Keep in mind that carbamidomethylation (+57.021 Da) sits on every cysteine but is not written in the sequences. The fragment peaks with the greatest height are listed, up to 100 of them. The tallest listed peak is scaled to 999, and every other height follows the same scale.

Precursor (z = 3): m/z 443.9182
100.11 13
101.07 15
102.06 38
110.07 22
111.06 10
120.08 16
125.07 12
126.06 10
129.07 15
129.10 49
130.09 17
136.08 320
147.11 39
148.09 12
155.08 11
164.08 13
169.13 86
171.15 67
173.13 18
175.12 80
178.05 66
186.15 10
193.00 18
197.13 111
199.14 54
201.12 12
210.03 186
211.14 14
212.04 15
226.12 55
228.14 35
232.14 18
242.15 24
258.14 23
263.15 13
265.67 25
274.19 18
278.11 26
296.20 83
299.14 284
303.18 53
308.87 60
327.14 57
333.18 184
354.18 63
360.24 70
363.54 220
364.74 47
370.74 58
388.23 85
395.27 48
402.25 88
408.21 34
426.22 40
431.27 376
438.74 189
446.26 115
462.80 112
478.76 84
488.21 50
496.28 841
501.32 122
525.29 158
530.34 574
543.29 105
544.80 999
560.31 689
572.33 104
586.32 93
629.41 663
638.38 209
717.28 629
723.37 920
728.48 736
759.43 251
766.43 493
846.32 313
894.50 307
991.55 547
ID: GALPPQQLHNVR
Est. probability: 0.99
PTMs: none
Calculated monoisotopic mass: 1328.7313 Da
Precursor error: +1.1 ppm
Matched intensity: 32%
Cleavages seen: 10 of 11
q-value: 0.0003
Precursor neutral mass: 1328.733 Da
Order taken from the database: G1-A2
Interpreted peaks: 544.80 y9++, 496.28 y8++, 991.55 y8+, 766.43 y6+, 894.50 y7+, 363.54 y9+++, 638.38 y5+, 525.29 y4+, 388.23 y3+, 175.12 y1+, 354.18 int PQQ, 242.15 b3+, 110.07 immonium H, 274.19 y2+, 129.07 b2+, 101.07 a2+, 263.15 y4++, 111.06 b2-H2O+

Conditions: The sample originates from Chlamydomonas reinhardtii. Conditions of this sample: material: isolated lipid droplets; treatment: nitrogen starvation; genotype: abhd1-1 knockout. The digest was prepared with trypsin. Spectra were acquired on Q Exactive HF.